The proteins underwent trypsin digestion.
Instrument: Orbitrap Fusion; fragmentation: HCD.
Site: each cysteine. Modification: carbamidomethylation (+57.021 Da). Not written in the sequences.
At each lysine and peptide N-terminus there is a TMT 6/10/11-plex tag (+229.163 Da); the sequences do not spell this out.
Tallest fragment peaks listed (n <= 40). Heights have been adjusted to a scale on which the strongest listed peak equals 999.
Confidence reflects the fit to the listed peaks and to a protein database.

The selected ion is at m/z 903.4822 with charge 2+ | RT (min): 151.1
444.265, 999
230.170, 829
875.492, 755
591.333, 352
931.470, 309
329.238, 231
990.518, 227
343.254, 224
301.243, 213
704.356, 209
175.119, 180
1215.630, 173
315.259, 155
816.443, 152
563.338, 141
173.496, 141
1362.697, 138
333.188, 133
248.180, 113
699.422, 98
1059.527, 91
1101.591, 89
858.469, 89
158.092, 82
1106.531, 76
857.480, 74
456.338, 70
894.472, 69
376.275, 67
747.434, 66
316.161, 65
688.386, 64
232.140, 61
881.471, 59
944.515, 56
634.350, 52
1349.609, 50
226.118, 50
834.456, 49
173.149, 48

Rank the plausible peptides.
VDFPQDQLSTLTGR (secure)

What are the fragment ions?
158.092 = y1-NH3 | 175.119 = y1 | 226.118 = internal PQ | 230.170 = tag ion | 232.140 = y2 | 301.243 = a1 | 316.161 = y3-NH3 | 329.238 = b1 | 333.188 = y3 | 444.265 = b2 | 563.338 = a3 | 591.333 = b3 | 634.350 = y6 | 688.386 = b4 | 747.434 = y7 | 816.443 = b5 | 857.480 = y8-H2O | 858.469 = y8-NH3 | 875.492 = y8 | 894.472 = precursor-H2O²⁺ | 931.470 = b6 | 990.518 = y9 | 1059.527 = b7 | 1215.630 = y11 | 1362.697 = y12
Likely also present: ILGADTSVDLEETGR, 2+, precursor 902.98. Ions: 456.338 = b2 | 699.422 = b5 | 704.356 = y6 | 1101.591 = b9 | 1106.531 = y10 | 1349.609 = y13